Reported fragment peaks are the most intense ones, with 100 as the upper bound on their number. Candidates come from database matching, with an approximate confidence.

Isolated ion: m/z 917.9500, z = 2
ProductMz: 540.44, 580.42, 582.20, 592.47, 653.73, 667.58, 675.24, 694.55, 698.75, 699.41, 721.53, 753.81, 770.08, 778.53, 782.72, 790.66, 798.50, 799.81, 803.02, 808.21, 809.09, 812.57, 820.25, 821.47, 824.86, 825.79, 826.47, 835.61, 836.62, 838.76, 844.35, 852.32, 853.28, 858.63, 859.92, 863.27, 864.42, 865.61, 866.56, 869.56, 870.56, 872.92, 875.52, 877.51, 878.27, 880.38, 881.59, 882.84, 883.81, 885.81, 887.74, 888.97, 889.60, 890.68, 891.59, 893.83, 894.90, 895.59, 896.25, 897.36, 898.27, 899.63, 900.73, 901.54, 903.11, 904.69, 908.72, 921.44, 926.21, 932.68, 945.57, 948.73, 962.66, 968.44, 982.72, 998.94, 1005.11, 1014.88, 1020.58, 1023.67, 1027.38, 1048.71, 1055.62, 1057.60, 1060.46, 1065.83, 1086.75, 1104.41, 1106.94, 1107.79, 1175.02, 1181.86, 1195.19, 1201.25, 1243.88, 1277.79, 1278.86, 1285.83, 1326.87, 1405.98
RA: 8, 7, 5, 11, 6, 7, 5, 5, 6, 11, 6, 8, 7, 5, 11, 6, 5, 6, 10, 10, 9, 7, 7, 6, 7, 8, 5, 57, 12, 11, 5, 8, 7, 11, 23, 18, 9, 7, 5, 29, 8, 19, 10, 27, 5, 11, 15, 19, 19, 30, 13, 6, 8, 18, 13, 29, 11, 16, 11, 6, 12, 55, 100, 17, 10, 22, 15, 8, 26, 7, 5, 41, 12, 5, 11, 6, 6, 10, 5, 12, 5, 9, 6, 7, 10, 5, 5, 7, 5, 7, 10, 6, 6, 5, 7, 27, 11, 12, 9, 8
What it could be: {"LASASGAGNSAIGGETTSQR": 0.99}
Calculated mass: 1833.8817 Da; Explained intensity: 23%; Bond coverage: 8 of 19; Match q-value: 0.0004; Observed mass: 1833.885 Da; Residues whose order the peaks leave open: L1-S3, A4-S5, G6-A7, G8-A11, T16-R20
Matched peaks:
b7-H2O 540.44
y5 592.47
y6 721.53
y7 778.53
y17++ 782.72
b10-H2O 798.50
y8 835.61
y8 isotope 836.62
b11-H2O 869.56
b11 887.74
y9 948.73
b12-H2O 982.72
b13 1057.60
a14 1086.75
b15 1243.88
y13 1277.79
y13 isotope 1278.86
b16-H2O 1326.87
y15 1405.98

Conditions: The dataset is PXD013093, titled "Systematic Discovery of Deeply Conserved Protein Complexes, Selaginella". organism=Selaginella moellendorffii. Co-fractionation mass spectrometry of a native protein extract from the spike moss Selaginella moellendorffii to discover conserved protein complexes. One extract from green tissue was separated by size exclusion chromatography and by a triple-column ion exchange series, and each fraction was analysed by LC-MS/MS. Conditions of this sample: run type: fraction series; material: green tissue; extract: native protein extract, size exclusion chromatography; fraction: SEC fraction 12. The peptides result from digestion with trypsin. The peptides were measured on Orbitrap Fusion Lumos. Expect fragment mass errors of up to 0.5 m/z.